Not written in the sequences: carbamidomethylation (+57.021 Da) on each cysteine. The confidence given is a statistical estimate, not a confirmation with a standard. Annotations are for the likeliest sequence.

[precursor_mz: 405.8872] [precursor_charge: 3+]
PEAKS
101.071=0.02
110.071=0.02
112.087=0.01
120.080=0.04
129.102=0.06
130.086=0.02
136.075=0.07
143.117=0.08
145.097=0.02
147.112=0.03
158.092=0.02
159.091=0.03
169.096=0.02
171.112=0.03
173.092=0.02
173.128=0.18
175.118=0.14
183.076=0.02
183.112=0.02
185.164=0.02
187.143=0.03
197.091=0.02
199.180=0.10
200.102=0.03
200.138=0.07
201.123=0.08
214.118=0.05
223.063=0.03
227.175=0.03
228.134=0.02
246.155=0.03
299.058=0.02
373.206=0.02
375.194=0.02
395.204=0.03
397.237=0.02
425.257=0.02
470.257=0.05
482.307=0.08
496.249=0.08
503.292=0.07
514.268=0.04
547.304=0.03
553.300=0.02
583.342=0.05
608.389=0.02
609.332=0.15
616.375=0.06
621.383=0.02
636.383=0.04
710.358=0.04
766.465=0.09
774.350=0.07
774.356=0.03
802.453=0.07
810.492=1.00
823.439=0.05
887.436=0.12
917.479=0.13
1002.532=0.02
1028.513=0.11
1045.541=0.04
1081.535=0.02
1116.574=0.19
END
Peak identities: y1 +R = 175.118, y2 +A = 246.155, y3 +E = 375.194, y4 +K = 503.292, y5 +L = 616.375, y6 +W = 802.453, y7 +D = 917.479, y8 +Q = 1045.541, y9 +A = 1116.574, b2 +VA = 171.112, y1-NH3 = 158.092, y8-NH3 = 1028.513, y8-H2O 2+ = 514.268, b7-H2O = 823.439, a2 = 143.117, imm Q = 101.071, imm R-NH3 = 112.087, imm W = 159.091
Proposed sequence: VAQDWLKEAR - firm
Mass error: -0.8 ppm | Share of listed intensity explained: 27% | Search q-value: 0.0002 | Organism: Homo sapiens | Neutral mass: 1214.640 Da | Order not shown by the fragments: none

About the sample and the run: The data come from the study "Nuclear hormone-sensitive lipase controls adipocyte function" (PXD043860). Sample source (organism): Homo sapiens. Proteins were digested with trypsin. Data acquired on Q Exactive. Fragment m/z values are singly charged equivalents where a charge could be assigned, and as recorded otherwise.